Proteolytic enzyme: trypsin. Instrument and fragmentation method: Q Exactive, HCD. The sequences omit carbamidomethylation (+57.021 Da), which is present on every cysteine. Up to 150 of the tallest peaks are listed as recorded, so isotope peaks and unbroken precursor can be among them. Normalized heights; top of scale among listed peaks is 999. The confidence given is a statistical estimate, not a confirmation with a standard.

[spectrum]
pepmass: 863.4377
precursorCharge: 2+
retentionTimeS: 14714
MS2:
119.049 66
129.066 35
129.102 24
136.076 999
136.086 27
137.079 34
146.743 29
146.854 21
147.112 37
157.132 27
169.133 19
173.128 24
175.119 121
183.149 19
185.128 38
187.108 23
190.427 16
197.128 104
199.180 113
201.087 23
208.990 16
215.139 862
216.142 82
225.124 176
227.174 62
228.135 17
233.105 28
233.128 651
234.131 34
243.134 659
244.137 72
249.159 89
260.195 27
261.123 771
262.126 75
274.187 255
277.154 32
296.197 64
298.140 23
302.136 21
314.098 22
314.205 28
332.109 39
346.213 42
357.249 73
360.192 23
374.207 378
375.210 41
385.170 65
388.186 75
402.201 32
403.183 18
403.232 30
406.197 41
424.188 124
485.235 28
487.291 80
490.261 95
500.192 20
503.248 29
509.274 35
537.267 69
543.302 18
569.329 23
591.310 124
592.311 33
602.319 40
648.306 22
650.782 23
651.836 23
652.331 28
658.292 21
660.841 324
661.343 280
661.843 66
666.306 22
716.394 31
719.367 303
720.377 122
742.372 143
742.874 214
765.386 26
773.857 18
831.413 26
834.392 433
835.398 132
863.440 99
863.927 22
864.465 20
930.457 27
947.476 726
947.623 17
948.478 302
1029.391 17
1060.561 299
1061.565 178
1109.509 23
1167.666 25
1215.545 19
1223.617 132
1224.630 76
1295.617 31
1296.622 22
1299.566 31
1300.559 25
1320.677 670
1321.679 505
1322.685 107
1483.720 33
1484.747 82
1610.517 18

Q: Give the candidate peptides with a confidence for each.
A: EIYPYILDQTSEVR - confident, 99%

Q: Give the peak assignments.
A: y(1) (175.119); y(2) (274.187); y(3) (403.232); y(4) (490.261); y(5) (591.310); y(6) (719.367); y(7) (834.392); y(8) (947.476); y(9) (1060.561); y(10) (1223.617); y(11) (1320.677); y(11)²⁺ (660.841); y(12)²⁺ (742.372); b(2) (243.134); b(3) (406.197); b(4) (503.248); b(5) (666.306); y(8)-NH3 (930.457); y(11)-H2O²⁺ (651.836); y(11)-NH3²⁺ (652.331); b(2)-H2O (225.124); b(3)-H2O (388.186); b(4)-H2O (485.235); b(5)-H2O (648.306); a(2) (215.139); precursor²⁺ (863.440); int. IL-CO (199.180); int. IL (227.174); int. YP-CO (233.128); int. IY-CO (249.159); int. YP (261.123); int. IY (277.154); int. IYP (374.207); int. YPY (424.188); int. PYIL (487.291); int. IYPY (537.267); int. PYILD (602.319); Imm-Y (136.076); Imm-Y iso1 (137.079); a(2) iso1 (216.142); int. YP-CO iso1 (234.131); b(2) iso1 (244.137); int. YP iso1 (262.126); int. IYP iso1 (375.210); y(5) iso1 (592.311); y(11)²⁺ iso1 (661.343); y(11)²⁺ iso2 (661.843); y(12)²⁺ iso1 (742.874); y(7) iso1 (835.398); y(8) iso1 (948.478); y(9) iso1 (1061.565); y(10) iso1 (1224.630); y(11) iso1 (1321.679); y(11) iso2 (1322.685)
Probable co-eluting peptide: ESDVSVYNDFPDPIK [z=2] - y(1) (147.112); y(2) (260.195); b(3) (332.109); y(3) (357.249); y(5) (569.329); y(6) (716.394)